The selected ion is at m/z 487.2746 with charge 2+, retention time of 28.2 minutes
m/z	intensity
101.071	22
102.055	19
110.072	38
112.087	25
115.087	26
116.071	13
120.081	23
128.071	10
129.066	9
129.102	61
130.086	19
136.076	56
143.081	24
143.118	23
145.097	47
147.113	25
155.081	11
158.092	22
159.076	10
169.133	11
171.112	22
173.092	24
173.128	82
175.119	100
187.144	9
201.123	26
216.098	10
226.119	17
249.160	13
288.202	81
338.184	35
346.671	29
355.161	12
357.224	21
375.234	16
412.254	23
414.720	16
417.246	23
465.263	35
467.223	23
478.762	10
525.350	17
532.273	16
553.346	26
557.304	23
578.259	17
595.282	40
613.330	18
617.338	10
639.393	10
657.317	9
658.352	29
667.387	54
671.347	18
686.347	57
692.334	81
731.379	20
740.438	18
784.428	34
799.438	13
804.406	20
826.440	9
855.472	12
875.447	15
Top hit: TALRDELR
Certainty: 99%
Modifications: none
Monoisotopic mass: 972.5352 Da
Explained intensity: 33%
Bonds covered: 5 of 7
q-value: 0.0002
Taxon: Drosophila melanogaster
Identified fragments: 175.119 y1 | 288.202 y2 | 417.246 y3 | 532.273 y4 | 173.092 b2 | 557.304 b5 | 686.347 b6 | 799.438 b7 | 158.092 y1-NH3 | 671.347 y5-NH3 | 784.428 y6-NH3 | 855.472 y7-NH3 | 155.081 b2-H2O | 145.097 a2 | 658.352 a6 | 478.762 precursor-NH3^2 | 102.055 imm(E) | 112.087 imm(R-NH3)

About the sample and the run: Sample origin: Drosophila melanogaster. Digestion: trypsin. Acquisition: HCD on Q Exactive.